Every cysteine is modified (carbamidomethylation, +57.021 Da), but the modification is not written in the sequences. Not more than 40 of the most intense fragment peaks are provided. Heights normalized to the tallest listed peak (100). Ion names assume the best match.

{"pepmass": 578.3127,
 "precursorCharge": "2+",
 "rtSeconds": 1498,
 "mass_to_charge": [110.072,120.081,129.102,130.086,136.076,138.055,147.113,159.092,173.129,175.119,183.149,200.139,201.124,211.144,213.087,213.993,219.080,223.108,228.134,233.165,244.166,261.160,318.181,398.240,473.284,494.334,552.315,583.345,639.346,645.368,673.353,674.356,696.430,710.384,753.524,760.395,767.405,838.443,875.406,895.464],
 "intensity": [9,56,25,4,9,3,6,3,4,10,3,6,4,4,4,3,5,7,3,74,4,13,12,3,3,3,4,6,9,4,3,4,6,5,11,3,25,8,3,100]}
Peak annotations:
y1	175.119
y4	552.315
y5	639.346
y6	710.384
y7	767.405
y8	838.443
y9	895.464
b2	261.160
b3	318.181
a2	233.165
immonium F	120.081
immonium Y	136.076
Best candidate: FIGAGASTIYR (prob. 0.99)
Chemical formula: C53H82N14O15
Share of listed intensity explained: 69%
Cleavages seen: 7 of 10

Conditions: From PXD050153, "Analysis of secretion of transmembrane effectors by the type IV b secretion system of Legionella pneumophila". Organism of origin: Legionella pneumophila. The study asks how transmembrane-domain effectors of Legionella pneumophila are secreted by the type IVb (Dot/Icm) secretion system. Bacterial crude membranes were separated on a sucrose density gradient into 12 fractions, and fractions were analysed by in-gel digestion and LC-MS/MS to profile effector localisation. Some inner membrane samples were urea-extracted before analysis. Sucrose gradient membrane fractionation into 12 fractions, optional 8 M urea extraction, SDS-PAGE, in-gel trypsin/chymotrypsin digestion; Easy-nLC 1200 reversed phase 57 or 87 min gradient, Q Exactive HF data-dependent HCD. Digestion protease: trypsin. Fragmentation by HCD.